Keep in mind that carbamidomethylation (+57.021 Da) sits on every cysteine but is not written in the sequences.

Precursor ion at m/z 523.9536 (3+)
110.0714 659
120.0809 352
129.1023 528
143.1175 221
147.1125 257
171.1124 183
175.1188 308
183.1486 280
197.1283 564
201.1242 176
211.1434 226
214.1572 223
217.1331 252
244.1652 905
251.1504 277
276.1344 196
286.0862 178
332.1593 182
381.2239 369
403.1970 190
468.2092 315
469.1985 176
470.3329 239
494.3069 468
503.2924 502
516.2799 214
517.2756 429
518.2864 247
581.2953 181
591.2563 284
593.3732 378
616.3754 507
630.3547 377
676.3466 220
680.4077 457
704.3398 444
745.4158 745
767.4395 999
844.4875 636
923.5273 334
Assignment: LPFSAMGVSSVIHPK
Assignment confidence: almost certain
Not ruled out: none
Modifications: none | Molecular formula: C72H116N18O19S | Calculated monoisotopic mass: 1568.8385 Da | Precursor error: +0.3 ppm | Protein: Oxygen-dependent coproporphyrinogen-III oxidase, mitochondrial (CPOX, E1BKY9) | Location: 231-245 | Taxon: Bos taurus | Precursor neutral mass: 1568.839 Da
Peak identities:
ion	m/z
immonium H	110.07
immonium F	120.08
y1-H2O	129.10
y1	147.11
a2	183.15
b2	211.14
y2	244.17
internal-IH	251.15
internal-PFS	332.16
y3	381.22
internal-PFSA	403.20
y4	494.31
b5	516.28
internal-PFSAMG	591.26
y5	593.37
a7	676.35
y6	680.41
b7	704.34
y7	767.44
y9	923.53

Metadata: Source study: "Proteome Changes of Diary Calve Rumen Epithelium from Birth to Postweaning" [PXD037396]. In terms of species, the sample is from Bos taurus. Conditions of this sample: strain: Holstein; material: rumen epithelium. The proteins had been digested by trypsin. MS/MS on Q Exactive HF, fragmentation by HCD.